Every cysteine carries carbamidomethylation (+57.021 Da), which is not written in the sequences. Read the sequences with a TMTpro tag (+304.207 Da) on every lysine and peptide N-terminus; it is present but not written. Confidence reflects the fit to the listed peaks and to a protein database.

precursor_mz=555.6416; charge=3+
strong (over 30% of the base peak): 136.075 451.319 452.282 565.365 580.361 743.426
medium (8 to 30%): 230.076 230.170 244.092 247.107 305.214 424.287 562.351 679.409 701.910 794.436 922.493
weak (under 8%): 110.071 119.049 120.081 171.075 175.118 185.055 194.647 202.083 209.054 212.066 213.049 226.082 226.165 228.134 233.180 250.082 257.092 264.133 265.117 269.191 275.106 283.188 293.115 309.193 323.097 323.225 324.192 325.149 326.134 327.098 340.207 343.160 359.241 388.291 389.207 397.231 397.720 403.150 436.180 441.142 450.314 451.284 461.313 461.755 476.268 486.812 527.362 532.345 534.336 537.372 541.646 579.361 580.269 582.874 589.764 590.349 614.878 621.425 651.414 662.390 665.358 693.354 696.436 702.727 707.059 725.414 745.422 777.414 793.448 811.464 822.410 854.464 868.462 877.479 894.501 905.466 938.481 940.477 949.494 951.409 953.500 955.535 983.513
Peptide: FINDQYEK
Confidence in the match: very strong
Alternatives: none close
Modifications: only the fixed ones
Chemical formula: C64[13C]14H119N13[15N]4O22
Calculated mass: 1663.9067 Da
Precursor error: -2.2 ppm
Bonds covered: 7 of 7
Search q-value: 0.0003
Protein's organism: Homo sapiens
Measured neutral mass: 1663.903 Da
Stretches of unproven order: none
Assignments: 120.081 is immonium F, 136.075 is immonium Y, 202.083 is ND-CO internal, 226.165 is y1^2, 228.134 is IN internal, 230.076 is ND internal, 244.092 is DQ internal, 265.117 is YE-CO internal, 293.115 is YE internal, 305.214 is cleaved tag, 343.160 is IND internal, 424.287 is a1, 451.319 is y1, 452.282 is b1, 537.372 is a2, 562.351 is y2-H2O, 565.365 is b2, 580.361 is y2, 651.414 is a3, 679.409 is b3, 725.414 is y3-H2O, 743.426 is y3, 777.414 is b4-NH3, 794.436 is b4, 854.464 is y4-NH3, 894.501 is a5, 905.466 is b5-NH3, 922.493 is b5

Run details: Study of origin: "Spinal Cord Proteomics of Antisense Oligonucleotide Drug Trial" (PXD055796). The material is from Homo sapiens. Recorded for this sample: run type: fraction series; material: spinal cord tissue; extract: high-pH reversed-phase peptide fraction; fraction: 87. Digest: trypsin. MS2 spectra: HCD, acquired on Orbitrap Astral.